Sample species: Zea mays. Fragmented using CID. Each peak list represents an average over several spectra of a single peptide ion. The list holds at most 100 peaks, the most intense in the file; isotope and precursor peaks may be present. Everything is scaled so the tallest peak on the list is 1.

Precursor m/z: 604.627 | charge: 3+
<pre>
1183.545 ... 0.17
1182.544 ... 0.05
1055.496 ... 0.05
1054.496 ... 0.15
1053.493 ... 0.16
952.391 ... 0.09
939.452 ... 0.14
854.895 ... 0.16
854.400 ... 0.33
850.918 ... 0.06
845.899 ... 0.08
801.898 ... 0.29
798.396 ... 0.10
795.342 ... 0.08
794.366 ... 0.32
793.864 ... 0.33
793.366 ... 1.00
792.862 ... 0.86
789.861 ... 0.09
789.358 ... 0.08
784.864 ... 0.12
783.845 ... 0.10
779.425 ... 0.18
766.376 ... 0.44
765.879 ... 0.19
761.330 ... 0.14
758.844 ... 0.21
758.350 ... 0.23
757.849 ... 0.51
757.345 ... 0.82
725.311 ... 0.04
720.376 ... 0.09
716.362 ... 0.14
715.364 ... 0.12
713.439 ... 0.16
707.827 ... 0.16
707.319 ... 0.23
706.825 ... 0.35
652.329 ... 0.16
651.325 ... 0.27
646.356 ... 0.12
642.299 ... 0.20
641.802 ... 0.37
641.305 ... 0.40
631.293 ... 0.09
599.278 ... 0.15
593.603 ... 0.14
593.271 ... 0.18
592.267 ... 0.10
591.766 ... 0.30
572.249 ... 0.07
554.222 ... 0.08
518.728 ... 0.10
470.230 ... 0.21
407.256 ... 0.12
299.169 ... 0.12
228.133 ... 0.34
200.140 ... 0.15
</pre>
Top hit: NLATMVENC[+57.0215]KDEFLK
Reliability: 0.99
Modified residues: carbamidomethylation on C9
Matched intensity: 69%
Peak identities: {"200.140": "a2", "228.133": "b2", "299.169": "b3", "407.256": "y3", "470.230": "y7++", "518.728": "y8-NH3++", "591.766": "y9++", "592.267": "y9++ isotope", "641.305": "y10++", "641.802": "y10++ isotope", "642.299": "y10++ 2nd isotope", "651.325": "y5", "652.329": "y5 isotope", "706.825": "y11++", "707.319": "y11++ isotope", "707.827": "y11++ 2nd isotope", "757.345": "y12++", "757.849": "y12++ isotope", "758.350": "y12++ 2nd isotope", "758.844": "y12++ 3rd isotope", "779.425": "y6", "792.862": "y13++", "793.366": "y13++ isotope", "793.864": "y13++ 2nd isotope", "794.366": "y13++ 3rd isotope", "939.452": "y7", "1053.493": "y8", "1054.496": "y8 isotope", "1055.496": "y8 2nd isotope", "1182.544": "y9"}